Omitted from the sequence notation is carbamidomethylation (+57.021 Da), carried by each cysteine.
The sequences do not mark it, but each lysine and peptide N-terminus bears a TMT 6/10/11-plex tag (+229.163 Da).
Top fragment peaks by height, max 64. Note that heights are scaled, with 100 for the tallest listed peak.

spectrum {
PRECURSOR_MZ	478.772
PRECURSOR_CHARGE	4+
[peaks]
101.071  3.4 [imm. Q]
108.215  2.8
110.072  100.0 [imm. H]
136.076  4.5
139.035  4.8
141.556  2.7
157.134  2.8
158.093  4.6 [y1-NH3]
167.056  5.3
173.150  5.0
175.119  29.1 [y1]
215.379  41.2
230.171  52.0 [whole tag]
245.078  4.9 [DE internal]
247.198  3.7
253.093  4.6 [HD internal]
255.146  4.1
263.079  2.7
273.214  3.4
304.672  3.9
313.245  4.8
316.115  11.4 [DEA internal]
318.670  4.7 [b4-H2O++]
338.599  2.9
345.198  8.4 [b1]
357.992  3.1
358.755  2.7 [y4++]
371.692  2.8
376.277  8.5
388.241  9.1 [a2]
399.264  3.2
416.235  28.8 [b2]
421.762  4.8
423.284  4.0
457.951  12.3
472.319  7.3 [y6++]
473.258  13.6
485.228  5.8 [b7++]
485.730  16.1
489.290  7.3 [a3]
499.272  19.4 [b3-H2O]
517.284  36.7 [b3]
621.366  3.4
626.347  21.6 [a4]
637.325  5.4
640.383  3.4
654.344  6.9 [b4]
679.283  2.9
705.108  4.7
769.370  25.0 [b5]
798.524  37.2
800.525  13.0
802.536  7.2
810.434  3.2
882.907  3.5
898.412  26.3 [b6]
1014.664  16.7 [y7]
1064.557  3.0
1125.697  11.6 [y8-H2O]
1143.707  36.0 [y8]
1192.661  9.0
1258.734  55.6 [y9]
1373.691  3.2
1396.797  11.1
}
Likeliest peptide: DATHDEAVQALKR
Conf.: very strong
Mods: only the fixed ones | Theoretical neutral mass: 1911.0580 Da | Matched intensity: 66% | Organism: Homo sapiens | Neutral mass: 1911.059 Da | Residues whose order the peaks leave open: V8-Q9, A10-K12

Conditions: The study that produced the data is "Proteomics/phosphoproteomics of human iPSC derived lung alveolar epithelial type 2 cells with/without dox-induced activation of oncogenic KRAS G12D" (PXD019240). The analysed material came from Homo sapiens. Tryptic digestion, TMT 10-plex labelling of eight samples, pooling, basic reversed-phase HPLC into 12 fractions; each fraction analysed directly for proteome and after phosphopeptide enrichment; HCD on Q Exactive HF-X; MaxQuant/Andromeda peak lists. Recorded for this sample: strain: iPSC line with NKX2-1 GFP and SFTPC tdTomato reporters; material: iPSC-derived alveolar epithelial type 2 cells; genotype: doxycycline-inducible KRAS G12D in AAVS1; extract: whole proteome; tmt mix: doxycycline vs vehicle. Proteins were subjected to digestion with trypsin. Spectrometer: Q Exactive HF-X. Multiply charged fragments may be listed at their singly charged m/z, since the data were charge-deconvoluted.